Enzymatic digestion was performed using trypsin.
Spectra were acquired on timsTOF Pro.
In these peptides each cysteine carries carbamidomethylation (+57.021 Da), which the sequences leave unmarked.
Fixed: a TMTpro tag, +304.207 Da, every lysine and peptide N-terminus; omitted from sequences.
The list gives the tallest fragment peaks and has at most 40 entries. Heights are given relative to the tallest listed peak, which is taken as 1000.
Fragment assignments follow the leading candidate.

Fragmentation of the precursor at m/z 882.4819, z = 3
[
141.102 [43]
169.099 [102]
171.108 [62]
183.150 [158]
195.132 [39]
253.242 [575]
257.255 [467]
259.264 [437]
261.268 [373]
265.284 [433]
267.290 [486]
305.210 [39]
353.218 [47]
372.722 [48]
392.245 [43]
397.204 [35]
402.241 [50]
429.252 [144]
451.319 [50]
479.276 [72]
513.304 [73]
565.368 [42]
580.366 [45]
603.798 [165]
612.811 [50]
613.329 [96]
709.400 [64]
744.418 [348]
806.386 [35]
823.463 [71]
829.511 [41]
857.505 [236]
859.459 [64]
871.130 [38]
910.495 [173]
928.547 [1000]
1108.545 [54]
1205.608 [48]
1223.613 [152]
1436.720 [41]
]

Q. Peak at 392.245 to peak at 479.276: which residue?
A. The spacing comes out at 87.031. That corresponds to serine (S), residue mass 87.032.

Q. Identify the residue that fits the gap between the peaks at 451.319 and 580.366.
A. Peak-to-peak difference 129.047; matches glutamate (E), residue mass 129.043.

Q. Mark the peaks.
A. 451.319 y1, 580.366 y2, 709.400 y3, 823.463 y4, 910.495 y5, 1223.613 y8, 1436.720 y10, 859.459 y13++, 392.245 b1, 479.276 b2, 744.418 b5, 857.505 b6, 928.547 b7, 1108.545 y7-H2O, 1205.608 y8-H2O, 603.798 y8-NH3++, 829.511 a6, 141.102 PA-CO internal, 169.099 PA internal, 353.218 PAIA internal

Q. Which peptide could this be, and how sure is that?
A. SSPPAIAPLAVNPTDSNEEK (0.99)